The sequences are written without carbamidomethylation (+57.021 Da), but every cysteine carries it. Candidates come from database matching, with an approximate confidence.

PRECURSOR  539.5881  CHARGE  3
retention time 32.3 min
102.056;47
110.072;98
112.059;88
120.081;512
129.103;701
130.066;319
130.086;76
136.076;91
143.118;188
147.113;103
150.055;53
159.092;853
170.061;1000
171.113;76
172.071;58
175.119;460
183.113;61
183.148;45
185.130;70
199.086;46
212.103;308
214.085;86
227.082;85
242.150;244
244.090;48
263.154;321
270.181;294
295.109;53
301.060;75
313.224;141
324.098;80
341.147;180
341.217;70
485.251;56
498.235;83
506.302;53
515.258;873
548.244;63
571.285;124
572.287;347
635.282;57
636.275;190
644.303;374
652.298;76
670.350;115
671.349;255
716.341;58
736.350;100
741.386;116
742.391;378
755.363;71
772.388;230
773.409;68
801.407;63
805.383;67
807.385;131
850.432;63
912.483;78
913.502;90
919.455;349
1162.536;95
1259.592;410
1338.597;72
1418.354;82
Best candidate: WGNPNEFKEPNER, probability 99%
Modified residues: none; Chemical formula: C71H101N21O23; Precursor error: +2.8 ppm; Intensity explained: 36%; Backbone bonds with an ion: 7 of 12; Neutral mass: 1615.742 Da
Peak labels: {"y1": 175.119, "y4": 515.258, "y5": 644.303, "y6": 772.388, "y7": 919.455, "y9": 1162.536, "y10": 1259.592, "y4-17": 498.235, "y6-17": 755.363, "F immonium": 120.081, "W immonium": 159.092}

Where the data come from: Experimental condition: organism: Treponema pedis; material: cell pellet. Proteins were subjected to digestion with trypsin. Instrument | Q Exactive.